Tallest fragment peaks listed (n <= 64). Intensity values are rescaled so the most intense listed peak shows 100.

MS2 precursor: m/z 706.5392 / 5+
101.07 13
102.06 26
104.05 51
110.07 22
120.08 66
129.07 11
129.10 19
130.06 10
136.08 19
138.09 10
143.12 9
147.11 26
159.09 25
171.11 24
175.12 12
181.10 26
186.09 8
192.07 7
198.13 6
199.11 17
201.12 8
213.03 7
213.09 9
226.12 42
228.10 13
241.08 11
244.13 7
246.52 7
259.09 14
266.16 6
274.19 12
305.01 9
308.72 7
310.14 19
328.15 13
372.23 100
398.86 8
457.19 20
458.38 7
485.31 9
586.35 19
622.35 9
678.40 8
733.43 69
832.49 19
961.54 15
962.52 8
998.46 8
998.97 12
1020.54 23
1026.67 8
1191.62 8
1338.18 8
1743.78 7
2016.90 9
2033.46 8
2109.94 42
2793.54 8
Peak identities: {"101.07": "immonium Q", "102.06": "immonium E", "104.05": "immonium M", "110.07": "immonium H", "120.08": "immonium F", "129.07": "internal AG", "129.10": "y1-H2O", "138.09": "y2++", "147.11": "y1", "159.09": "immonium W", "171.11": "internal PT-CO", "181.10": "internal PT-H2O", "186.09": "internal AN", "198.13": "internal PQ-CO", "199.11": "internal PT", "226.12": "internal PQ", "244.13": "internal GSV", "266.16": "b2", "310.14": "internal PTE-H2O", "328.15": "internal PTE", "372.23": "y3", "457.19": "internal PTEE", "485.31": "y4", "586.35": "y5", "622.35": "b5", "733.43": "y6", "832.49": "y7", "961.54": "y8", "998.46": "b19++", "1191.62": "y10", "2109.94": "b20"}
Suggested sequence: KHVWAGAGSVNESGHEFMANMPTEEVFTLPQK - 90%
Monoisotopic mass: 3527.6602 Da
Precursor error: -0.2 ppm
Intensity explained: 74%
Bonds covered: 13 of 31
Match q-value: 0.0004
From protein: Aminopeptidase AmpS (ampS, P39762)
Residues: 226-257
Species: Bacillus subtilis

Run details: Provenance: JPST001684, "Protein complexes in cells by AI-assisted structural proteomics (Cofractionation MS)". The sample material stems from Bacillus subtilis subsp. subtilis str. 168. Recorded for this sample: strain: 168. The proteins underwent trypsin digestion. The mass spectrometer was Q Exactive.